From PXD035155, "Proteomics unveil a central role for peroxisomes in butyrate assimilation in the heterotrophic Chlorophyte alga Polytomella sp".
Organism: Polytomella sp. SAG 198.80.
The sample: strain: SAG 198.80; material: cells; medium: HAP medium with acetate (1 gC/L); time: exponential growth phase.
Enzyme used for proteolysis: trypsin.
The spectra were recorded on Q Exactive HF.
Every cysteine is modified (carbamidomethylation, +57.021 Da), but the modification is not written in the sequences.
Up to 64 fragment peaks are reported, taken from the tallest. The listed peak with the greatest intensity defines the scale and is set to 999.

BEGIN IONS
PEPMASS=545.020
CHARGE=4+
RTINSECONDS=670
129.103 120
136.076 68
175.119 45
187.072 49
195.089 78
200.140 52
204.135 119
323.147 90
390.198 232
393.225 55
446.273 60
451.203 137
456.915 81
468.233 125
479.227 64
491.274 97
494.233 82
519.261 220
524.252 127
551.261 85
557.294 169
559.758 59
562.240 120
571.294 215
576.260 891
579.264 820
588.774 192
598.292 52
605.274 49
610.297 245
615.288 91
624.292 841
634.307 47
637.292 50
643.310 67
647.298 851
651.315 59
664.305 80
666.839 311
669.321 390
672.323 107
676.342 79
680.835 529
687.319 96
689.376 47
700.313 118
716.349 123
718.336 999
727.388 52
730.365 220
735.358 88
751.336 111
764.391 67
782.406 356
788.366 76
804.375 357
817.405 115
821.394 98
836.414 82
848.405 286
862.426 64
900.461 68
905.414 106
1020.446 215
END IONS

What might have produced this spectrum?
#1 GHQQQPQKDEALVAAGEGEGK (confidence 99%)

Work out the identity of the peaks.
204.135: y2+ +GK; 390.198: y4+ +GE; 576.260: y6+ +GE; 647.298: y7+ +A; 718.336: y8+ +A; 817.405: y9+ +V; 195.089: b2+ +GH; 323.147: b3+ +Q; 451.203: b4+ +Q; 579.264: b5+ +Q; 804.375: b7+ +PQ; 524.252: b9++ +KD; 588.774: b10++ +E; 624.292: b11++ +A; 680.835: b12++ +L; 730.365: b13++ +V; 129.103: y1-H2O+; 562.240: b5-NH3+; 615.288: b11-H2O++; 672.323: b12-NH3++; 187.072: int. GE; 669.321: int. PQKDEA

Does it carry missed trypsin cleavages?
n = 1; after K8.